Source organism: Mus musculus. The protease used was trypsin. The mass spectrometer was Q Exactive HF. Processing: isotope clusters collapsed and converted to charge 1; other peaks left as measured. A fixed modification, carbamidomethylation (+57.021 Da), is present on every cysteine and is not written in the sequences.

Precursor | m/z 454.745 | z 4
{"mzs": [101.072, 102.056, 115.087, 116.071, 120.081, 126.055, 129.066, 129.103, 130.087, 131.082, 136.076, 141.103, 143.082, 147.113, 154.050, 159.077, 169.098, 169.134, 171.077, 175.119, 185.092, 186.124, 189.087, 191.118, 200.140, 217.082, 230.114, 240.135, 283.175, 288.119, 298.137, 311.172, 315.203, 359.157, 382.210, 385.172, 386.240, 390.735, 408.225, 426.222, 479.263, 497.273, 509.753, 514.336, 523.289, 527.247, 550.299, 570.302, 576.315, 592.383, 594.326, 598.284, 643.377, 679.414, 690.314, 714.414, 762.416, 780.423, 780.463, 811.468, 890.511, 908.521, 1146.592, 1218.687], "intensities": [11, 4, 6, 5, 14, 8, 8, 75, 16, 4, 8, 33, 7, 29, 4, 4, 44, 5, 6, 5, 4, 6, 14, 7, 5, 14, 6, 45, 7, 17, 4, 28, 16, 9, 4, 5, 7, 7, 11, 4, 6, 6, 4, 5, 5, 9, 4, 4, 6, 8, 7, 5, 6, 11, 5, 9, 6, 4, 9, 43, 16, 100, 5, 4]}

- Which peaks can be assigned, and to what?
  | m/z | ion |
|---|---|
| 102.06 | immonium E |
| 129.10 | y1-H2O |
| 130.09 | y1-NH3 |
| 147.11 | y1 |
| 189.09 | a2 |
| 200.14 | y2-H2O |
| 217.08 | b2 |
| 240.14 | int(AAP) |
| 288.12 | b3 |
| 311.17 | int(AAPA) |
| 315.20 | y3 |
| 359.16 | b4 |
| 386.24 | y4 |
| 408.23 | int(PAAPA) |
| 479.26 | int(PAAPAA) |
| 497.27 | int(PAEKA) |
| 514.34 | y5 |
| 523.29 | int(PPAEK) |
| 527.25 | b6 |
| 594.33 | int(PPAEKA) |
| 598.28 | b7 |
| 643.38 | y6 |
| 714.41 | y7 |
| 811.47 | y8 |
| 890.51 | y9-H2O |
| 908.52 | y9 |
| 1218.69 | y13 |

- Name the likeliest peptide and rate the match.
  SEAAPAAPAAAPPAEKAPAK
ID confidence: near certain